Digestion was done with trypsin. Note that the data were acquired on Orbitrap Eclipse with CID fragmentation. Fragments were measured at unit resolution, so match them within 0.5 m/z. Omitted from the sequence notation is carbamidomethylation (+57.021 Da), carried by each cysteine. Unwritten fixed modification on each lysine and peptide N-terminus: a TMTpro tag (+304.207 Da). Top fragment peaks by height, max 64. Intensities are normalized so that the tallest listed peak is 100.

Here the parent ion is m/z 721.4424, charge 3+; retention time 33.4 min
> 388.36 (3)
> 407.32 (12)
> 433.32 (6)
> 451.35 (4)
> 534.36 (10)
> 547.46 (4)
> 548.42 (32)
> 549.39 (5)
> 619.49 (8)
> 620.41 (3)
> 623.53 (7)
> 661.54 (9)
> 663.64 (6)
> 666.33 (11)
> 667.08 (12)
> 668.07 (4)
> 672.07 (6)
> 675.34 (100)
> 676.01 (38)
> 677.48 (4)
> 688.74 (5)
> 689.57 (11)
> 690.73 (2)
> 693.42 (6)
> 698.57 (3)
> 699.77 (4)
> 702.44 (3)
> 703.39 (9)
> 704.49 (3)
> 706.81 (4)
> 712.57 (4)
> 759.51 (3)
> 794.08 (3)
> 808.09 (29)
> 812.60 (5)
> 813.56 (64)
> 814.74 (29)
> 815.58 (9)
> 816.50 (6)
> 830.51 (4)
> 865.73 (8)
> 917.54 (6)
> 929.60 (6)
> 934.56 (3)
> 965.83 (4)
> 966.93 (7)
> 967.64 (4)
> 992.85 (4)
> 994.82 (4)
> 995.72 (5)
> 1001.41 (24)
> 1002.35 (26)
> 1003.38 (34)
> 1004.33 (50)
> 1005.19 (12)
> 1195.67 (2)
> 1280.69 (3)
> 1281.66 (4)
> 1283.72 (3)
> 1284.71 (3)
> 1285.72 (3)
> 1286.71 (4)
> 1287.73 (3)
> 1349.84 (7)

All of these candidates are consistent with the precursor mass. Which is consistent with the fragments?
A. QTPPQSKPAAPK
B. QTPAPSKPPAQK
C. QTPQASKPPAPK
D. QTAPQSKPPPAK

QTPQASKPPAPK, listed as C.

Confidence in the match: almost certain, 99%
Ions assigned: y1 = 451.35, y2 = 548.42, y3 = 619.49, y5 = 813.56, y5^2 = 407.32, y6^2 = 623.53, y7^2 = 667.08, y8^2 = 702.44, y11^2 = 865.73, b2 = 534.36, b4 = 759.51, b5 = 830.51, b6 = 917.54, b7 = 1349.84, b7^2 = 675.34, b10^2 = 808.09, y4-H2O = 698.57, y2+i = 549.39, y3+i = 620.41, y5+i = 814.74